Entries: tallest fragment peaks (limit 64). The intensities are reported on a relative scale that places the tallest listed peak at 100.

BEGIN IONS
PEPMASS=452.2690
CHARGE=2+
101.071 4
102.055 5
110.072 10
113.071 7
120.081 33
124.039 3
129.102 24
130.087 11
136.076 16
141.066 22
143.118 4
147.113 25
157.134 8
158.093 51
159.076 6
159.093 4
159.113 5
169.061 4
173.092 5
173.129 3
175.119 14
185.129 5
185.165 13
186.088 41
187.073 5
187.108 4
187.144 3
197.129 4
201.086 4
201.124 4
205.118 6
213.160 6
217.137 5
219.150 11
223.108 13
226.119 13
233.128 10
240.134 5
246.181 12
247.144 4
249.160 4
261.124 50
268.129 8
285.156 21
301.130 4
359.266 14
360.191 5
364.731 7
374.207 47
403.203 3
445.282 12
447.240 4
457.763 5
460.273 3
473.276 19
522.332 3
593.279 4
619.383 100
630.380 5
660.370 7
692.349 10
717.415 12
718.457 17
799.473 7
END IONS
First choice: NAVPYIVK
Probability: 99%
Also possible: nothing close
PTMs: none
Calculated monoisotopic mass: 902.5226 Da
Precursor mass error: +1.0 ppm
Share of listed intensity explained: 62%
Bond coverage: 6 of 7
Order not shown by the fragments: N1-A2
Peak assignments:
129.102	y1-H2O
130.087	y1-NH3
136.076	imm(Y)
147.113	y1
158.093	a2
169.061	b2-NH3
185.165	int(IV-CO)
186.088	b2
197.129	int(VP)
213.160	int(IV)
233.128	int(PY-CO)
246.181	y2
261.124	int(PY)
268.129	b3-NH3
285.156	b3
359.266	y3
360.191	int(VPY)
374.207	int(PYI)
473.276	int(VPYI)
522.332	y4
619.383	y5
718.457	y6

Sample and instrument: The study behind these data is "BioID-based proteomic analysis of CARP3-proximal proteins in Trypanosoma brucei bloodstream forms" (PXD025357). Sampled organism(s): Trypanosoma brucei. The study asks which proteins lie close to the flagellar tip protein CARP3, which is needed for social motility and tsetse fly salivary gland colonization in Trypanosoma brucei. Recorded for this sample: material: cells; time: bloodstream form. The protease used was trypsin. These spectra were measured on Q Exactive. These are deconvoluted peaks, so an ion of higher charge, the precursor included, can appear at its 1+ m/z.